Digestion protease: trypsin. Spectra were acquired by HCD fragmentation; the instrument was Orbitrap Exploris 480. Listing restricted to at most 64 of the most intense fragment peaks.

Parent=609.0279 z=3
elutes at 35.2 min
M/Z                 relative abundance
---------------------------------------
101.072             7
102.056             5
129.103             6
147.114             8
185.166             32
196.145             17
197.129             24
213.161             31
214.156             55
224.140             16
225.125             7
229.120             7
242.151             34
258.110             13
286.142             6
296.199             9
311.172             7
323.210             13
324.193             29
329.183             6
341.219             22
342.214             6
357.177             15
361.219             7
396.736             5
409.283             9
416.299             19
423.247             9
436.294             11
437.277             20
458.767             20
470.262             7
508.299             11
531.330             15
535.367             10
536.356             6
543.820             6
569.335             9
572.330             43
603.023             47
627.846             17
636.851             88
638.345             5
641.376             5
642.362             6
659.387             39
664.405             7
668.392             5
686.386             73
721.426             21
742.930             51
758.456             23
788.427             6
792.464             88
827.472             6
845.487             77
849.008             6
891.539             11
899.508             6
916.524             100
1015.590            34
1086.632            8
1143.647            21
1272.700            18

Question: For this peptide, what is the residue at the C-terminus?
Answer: K, lysine.

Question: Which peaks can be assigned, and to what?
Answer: {"916.524": "y8", "792.464": "y15^2", "636.851": "y12^2", "845.487": "y7", "686.386": "y13^2", "214.156": "a2", "742.930": "y14^2", "603.023": "parent-18^3", "572.330": "y11^2", "659.387": "y5", "1015.590": "y9", "242.151": "b2", "185.166": "int(LV-28)", "213.161": "int(LV)", "324.193": "b3-17", "758.456": "y6", "341.219": "b3", "1143.647": "y11", "721.426": "b7-18", "458.767": "y8^2", "437.277": "b4-17", "416.299": "y3", "1272.700": "y12", "627.846": "y12-18^2", "224.140": "b2-18", "531.330": "y4", "357.177": "int(VEGA)", "258.110": "int(EGA)", "323.210": "b3-18", "436.294": "b4-18", "508.299": "y9^2", "891.539": "b9-18", "535.367": "b5-18", "423.247": "y7^2", "147.114": "y1", "1086.632": "y10", "101.072": "a1", "229.120": "int(VE)", "664.405": "b6-18", "225.125": "b2-17", "286.142": "int(VEG)", "129.103": "y1-18", "849.008": "y16^2", "642.362": "y5-17", "329.183": "int(AVAS)", "543.820": "y10^2", "827.472": "y7-18", "102.056": "imm E", "641.376": "y5-18"}

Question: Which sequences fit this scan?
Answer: QLVLVEGAVASVQDRLK
Confidence in the match: 0.99

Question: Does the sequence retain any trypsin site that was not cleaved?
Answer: 1: after R15.

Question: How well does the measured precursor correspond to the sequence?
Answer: Calculated m/z: 609.0229; error: +8.2 ppm.

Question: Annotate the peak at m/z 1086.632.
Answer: mz=1086.632; ion=y10; description=the last 10 residues (AVASVQDRLK), charge 1+

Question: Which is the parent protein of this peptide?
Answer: Large ribosomal subunit protein uL4 (rplD, Q72CH9, Nitratidesulfovibrio vulgaris), residues 190 to 206.